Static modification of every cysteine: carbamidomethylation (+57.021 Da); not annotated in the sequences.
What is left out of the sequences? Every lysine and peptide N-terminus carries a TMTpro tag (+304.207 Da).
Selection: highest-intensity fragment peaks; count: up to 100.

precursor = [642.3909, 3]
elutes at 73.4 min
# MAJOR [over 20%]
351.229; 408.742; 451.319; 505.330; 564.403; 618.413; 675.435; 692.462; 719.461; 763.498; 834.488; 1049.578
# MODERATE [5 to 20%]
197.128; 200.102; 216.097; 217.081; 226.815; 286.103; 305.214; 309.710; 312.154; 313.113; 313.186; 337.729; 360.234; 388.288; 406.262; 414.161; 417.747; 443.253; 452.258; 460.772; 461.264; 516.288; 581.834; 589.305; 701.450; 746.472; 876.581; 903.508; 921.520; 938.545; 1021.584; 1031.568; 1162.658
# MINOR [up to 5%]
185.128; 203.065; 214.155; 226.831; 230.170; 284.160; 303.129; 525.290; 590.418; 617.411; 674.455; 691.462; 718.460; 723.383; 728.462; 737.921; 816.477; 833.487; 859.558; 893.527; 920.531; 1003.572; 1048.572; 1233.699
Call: TVLTDSQLAQLK, 0.99
Chemical formula: C73[13C]14H151N17[15N]4O26
Calculated monoisotopic mass: 1924.1490 Da
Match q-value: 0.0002
From protein: EcxA zinc-binding domain-containing protein (Bd3137, Q6MIL8)
Residues: 310-321
Species: Bdellovibrio bacteriovorus
Precursor neutral mass: 1924.151 Da
Marked peaks:
451.319: y1+
618.413: b3+
564.403: y2+
505.330: b2+
834.488: b5+
763.498: y4+
1049.578: b7+
692.462: y3+
719.461: b4+
675.435: y3-NH3+
921.520: b6+
1031.568: b7-H2O+
903.508: b6-H2O+
406.262: b1+
217.081: int(TD)
216.097: int(SQ)
876.581: y5+
305.214: intact tag
1021.584: a7+
1162.658: b8+
701.450: b4-H2O+
313.186: int(QLA)
200.102: int(AQ)
746.472: y4-NH3+
203.065: int(DS)
674.455: y3-H2O+
1233.699: b9+
185.128: int(LA)
590.418: a3+
691.462: a4+
893.527: a6+
816.477: b5-H2O+
859.558: y5-NH3+

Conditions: The material is from Bdellovibrio bacteriovorus HD100. Sample conditions: strain: HD100 and K-12 MG1655; material: cell pellet; genotype: wild type; medium: Ca/HEPES buffer. For digestion, trypsin was used. Instrument for these spectra: Orbitrap Fusion Lumos.